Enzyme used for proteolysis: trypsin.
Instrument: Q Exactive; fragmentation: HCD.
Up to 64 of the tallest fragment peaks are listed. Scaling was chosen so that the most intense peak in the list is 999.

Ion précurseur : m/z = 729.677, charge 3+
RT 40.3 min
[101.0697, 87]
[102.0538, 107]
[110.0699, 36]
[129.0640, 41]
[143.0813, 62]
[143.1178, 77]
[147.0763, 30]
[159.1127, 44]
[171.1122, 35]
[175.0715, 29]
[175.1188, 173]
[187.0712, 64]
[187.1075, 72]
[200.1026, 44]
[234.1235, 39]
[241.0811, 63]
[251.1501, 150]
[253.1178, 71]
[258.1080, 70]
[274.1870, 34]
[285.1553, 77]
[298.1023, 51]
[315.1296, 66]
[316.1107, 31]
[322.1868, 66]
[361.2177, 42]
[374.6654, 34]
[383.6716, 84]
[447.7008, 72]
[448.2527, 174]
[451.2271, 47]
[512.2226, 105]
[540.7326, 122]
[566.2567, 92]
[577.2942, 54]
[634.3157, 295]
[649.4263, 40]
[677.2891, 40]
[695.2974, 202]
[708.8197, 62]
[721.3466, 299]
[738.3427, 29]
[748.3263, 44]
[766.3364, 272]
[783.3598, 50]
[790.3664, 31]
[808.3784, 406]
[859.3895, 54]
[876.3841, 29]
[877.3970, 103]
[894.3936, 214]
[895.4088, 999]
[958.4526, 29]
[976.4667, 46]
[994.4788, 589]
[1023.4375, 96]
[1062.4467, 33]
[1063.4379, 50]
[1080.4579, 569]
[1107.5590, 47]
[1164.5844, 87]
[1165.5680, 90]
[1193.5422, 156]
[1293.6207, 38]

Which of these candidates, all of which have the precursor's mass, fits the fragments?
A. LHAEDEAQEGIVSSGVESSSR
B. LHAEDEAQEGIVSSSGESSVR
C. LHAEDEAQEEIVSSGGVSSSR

B

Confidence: 0.99
Assigned peaks: 175.1188 y1, 274.1870 y2, 361.2177 y3, 448.2527 y4, 577.2942 y5, 634.3157 y6, 721.3466 y7, 808.3784 y8, 895.4088 y9, 994.4788 y10, 1107.5590 y11, 1164.5844 y12, 1293.6207 y13, 251.1501 b2, 322.1868 b3, 451.2271 b4, 566.2567 b5, 695.2974 b6, 766.3364 b7, 383.6716 b7^2+, 894.3936 b8, 447.7008 b8^2+, 1023.4375 b9, 512.2226 b9^2+, 1080.4579 b10, 540.7326 b10^2+, 1193.5422 b11, 790.3664 y8-18, 877.3970 y9-18, 976.4667 y10-18, 677.2891 b6-18, 748.3263 b7-18, 374.6654 b7-18^2+, 876.3841 b8-18, 1062.4467 b10-18, 1063.4379 b10-17, 738.3427 a7, 143.1178 int. GI-28, 147.0763 int. SS-28, 159.1127 int. VS-28, 171.1122 int. GI, 175.0715 int. SS, 187.0712 int. EG, 187.1075 int. VS, 200.1026 int. AQ, 258.1080 int. QE, 298.1023 int. AED-18, 315.1296 int. QEG, 316.1107 int. AED, 101.0697 immonium Q, 102.0538 immonium E, 110.0699 immonium H